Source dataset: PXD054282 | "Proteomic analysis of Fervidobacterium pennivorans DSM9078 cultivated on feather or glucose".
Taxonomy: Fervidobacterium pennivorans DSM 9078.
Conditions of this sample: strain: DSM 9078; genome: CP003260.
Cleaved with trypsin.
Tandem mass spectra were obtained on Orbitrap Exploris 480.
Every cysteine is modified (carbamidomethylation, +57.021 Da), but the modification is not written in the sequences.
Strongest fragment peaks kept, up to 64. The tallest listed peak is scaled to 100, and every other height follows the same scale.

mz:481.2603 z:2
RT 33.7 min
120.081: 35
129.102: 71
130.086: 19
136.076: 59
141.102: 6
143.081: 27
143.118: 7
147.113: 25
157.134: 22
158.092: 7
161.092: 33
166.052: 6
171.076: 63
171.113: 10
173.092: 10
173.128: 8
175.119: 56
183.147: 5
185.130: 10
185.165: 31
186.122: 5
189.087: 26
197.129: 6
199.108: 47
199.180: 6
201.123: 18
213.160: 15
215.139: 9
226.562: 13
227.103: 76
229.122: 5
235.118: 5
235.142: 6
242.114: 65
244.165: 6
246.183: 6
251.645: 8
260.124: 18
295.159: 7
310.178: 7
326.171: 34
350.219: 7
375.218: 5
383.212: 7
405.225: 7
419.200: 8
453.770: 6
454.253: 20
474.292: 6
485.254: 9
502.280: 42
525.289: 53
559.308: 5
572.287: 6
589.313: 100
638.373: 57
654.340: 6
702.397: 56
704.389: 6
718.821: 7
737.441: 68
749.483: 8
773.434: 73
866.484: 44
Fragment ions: 175.119 y1 +R, 405.225 y3 +MV, 502.280 y4 +P, 251.645 y4²⁺, 589.313 y5 +S, 295.159 y5²⁺, 702.397 y6 +I, 773.434 y7 +A, 189.087 b2 +ST, 260.124 b3 +A, 158.092 y1-NH3, 485.254 y4-NH3, 572.287 y5-NH3, 171.076 b2-H2O, 242.114 b3-H2O, 161.092 a2
Proposed sequence: STAISPMVR (almost certain, 99%)
PTMs: none | Calculated mass: 960.5063 Da | Mass error: -0.2 ppm | Matched intensity: 38% | Observed mass: 960.506 Da